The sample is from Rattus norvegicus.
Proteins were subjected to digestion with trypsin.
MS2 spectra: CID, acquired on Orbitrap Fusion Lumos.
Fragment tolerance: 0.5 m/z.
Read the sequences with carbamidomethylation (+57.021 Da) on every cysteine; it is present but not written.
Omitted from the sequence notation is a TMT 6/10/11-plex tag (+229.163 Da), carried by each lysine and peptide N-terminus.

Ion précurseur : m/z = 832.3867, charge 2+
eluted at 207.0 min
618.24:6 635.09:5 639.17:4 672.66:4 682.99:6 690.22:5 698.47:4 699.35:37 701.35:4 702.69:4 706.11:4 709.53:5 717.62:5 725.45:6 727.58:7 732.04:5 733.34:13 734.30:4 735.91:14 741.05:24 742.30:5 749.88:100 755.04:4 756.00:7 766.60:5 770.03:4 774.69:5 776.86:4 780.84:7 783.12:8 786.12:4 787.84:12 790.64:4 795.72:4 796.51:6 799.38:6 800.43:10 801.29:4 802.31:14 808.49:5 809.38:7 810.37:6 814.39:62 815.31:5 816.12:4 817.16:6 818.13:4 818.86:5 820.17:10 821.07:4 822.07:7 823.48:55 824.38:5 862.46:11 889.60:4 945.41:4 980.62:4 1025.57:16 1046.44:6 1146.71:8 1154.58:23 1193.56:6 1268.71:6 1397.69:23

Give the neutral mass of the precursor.
The expression (m/z − 1.00728) × 2 evaluates to 1662.759 Da.

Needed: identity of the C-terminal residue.
Phenylalanine (F).

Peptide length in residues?
The peptide has 11 residues.

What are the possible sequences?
{"QIFDEYENETF": 0.99}

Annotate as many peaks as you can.
733.34,b4
734.30,b4 M+1
802.31,y6
823.48,p-18^2
862.46,b5
1025.57,b6
1046.44,y8
1154.58,b7
1193.56,y9
1268.71,b8
1397.69,b9

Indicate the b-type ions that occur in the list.
b4, b5, b6, b7, b8 and b9.

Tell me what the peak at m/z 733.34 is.
m/z 733.34 is b4: the first 4 residues (QIFD), charge 1+.

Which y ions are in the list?
y6, y8 and y9.